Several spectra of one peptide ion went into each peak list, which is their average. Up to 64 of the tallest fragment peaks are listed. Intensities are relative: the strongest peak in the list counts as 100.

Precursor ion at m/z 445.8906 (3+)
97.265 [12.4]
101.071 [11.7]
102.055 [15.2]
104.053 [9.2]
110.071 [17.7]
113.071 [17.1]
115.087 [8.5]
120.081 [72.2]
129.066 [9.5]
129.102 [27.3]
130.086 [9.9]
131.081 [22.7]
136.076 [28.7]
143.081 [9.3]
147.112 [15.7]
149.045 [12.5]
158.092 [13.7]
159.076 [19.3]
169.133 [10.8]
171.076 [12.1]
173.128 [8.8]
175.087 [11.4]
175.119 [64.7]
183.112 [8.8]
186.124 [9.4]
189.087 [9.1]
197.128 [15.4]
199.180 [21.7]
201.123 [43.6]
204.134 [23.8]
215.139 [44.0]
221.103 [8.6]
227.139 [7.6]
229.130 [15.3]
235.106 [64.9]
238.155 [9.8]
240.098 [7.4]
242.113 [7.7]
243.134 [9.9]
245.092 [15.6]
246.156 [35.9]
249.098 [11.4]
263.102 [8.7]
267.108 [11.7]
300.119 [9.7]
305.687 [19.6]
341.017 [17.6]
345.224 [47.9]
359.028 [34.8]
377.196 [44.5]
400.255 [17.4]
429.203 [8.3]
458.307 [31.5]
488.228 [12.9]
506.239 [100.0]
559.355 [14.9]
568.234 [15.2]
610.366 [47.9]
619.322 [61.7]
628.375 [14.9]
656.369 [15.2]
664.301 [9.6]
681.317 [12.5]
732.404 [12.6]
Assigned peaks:
m/z 175.119: y1 +R
m/z 246.156: y2 +A
m/z 377.196: y3 +M
m/z 506.239: y4 +E
m/z 619.322: y5 +I
m/z 732.404: y6 +I
m/z 159.076: b2 +GT
m/z 158.092: y1-NH3
m/z 229.130: y2-NH3
m/z 488.228: y4-H2O
m/z 242.113: b3-H2O
m/z 131.081: a2
m/z 101.071: immonium Q
m/z 102.055: immonium E
m/z 104.053: immonium M
Top candidate: GTTSEQIIEMAR
Chance of being right: 0.99
Modified residues: none
Chemical formula: C54H94N16O21S
Calculated monoisotopic mass: 1334.6500 Da
Protein match: Amidophosphoribosyltransferase (purF, P0AG16)
Protein positions: 373-384
Residues whose order the peaks leave open: G1-T2, T3-Q6

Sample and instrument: The specimen is from Escherichia coli. The fragments were produced by HCD.